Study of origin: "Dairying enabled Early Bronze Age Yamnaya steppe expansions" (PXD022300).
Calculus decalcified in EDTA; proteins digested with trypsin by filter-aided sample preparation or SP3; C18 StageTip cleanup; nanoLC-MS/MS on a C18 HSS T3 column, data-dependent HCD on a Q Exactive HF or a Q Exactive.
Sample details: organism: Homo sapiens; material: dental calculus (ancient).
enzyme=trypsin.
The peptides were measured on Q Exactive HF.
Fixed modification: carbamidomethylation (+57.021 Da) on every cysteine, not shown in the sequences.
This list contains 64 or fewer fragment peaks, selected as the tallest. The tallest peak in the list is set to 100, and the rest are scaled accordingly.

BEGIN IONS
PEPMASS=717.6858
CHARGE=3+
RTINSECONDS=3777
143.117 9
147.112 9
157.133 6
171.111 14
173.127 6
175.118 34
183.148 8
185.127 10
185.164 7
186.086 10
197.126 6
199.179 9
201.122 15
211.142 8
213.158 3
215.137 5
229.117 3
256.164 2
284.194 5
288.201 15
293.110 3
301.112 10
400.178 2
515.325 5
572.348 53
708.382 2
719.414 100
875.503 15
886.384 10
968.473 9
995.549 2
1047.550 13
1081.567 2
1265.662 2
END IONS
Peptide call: GQDPSSQSVFAGDGVFGQVIR
Chance of being right: 99%
Calculated mass: 2150.0392 Da; Mass error: -1.7 ppm; Cleavages seen: 10 of 20; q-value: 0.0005; Precursor neutral mass: 2150.036 Da; Residues the ladder does not order: G1-Q2, P4-V9, F10-A11, G12-D13, G14-V15, Q18-V19
Assignments:
y1	175.118
y2	288.201
y4	515.325
y5	572.348
y6	719.414
y8	875.503
y10	1047.550
y12	1265.662
b2	186.086
b3	301.112
b9	886.384
internal VI-CO	185.164
internal VI	213.158
internal PSSQ	400.178